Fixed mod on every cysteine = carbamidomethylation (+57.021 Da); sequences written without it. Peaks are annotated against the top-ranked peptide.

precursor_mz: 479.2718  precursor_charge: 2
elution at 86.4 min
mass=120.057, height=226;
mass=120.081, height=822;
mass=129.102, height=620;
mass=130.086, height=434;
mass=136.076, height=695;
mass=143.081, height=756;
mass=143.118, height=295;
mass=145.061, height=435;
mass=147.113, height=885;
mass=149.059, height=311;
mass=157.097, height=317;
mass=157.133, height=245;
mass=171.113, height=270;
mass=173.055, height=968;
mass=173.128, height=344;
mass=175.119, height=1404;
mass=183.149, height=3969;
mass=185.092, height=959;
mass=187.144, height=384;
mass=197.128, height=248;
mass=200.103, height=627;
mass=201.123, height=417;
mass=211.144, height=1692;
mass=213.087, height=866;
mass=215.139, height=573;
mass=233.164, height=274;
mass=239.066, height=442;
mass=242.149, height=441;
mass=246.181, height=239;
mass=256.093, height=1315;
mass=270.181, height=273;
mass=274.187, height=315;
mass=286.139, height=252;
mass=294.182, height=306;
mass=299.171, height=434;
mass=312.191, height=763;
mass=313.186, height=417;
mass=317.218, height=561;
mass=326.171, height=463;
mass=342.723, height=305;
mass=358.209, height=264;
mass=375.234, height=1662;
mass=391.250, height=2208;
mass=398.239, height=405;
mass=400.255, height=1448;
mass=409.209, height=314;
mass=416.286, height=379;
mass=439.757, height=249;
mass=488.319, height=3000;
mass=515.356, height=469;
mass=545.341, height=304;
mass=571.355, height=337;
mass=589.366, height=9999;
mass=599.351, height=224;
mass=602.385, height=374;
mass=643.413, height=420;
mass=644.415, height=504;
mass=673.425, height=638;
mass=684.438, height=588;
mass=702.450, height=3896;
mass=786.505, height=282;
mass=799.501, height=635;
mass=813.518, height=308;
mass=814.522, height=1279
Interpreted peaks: 175.119 y1 +R; 274.187 y2 +V; 375.234 y3 +T; 488.319 y4 +I; 589.366 y5 +T; 702.450 y6 +L; 799.501 y7 +P; 400.255 y7++; 256.093 b2 +(+43.01)-DP; 358.209 y3-NH3; 571.355 y5-H2O; 684.438 y6-H2O; 342.723 y6-H2O++; 391.250 y7-H2O++; 173.128 int. TV-CO; 183.149 int. PL-CO; 187.144 int. LT-CO; 197.128 int. LT-H2O; 201.123 int. TV; 211.144 int. PL; 215.139 int. LT; 294.182 int. PLT-H2O; 312.191 int. PLT
Proposed peptides:
1) (+43.01)-DPLTITVR (prob. 0.75)
Observed mass: 956.529 Da

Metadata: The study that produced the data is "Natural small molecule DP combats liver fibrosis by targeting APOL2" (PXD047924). The specimen is from Homo sapiens. Sample conditions: strain: LX-2; material: hepatic stellate cells (live-cell labeling); comparison: 20 µM DP-PT probe versus 20 µM DP-PT probe plus 100 µM DP. The proteins underwent trypsin digestion. MS2 spectra: HCD, acquired on Q Exactive.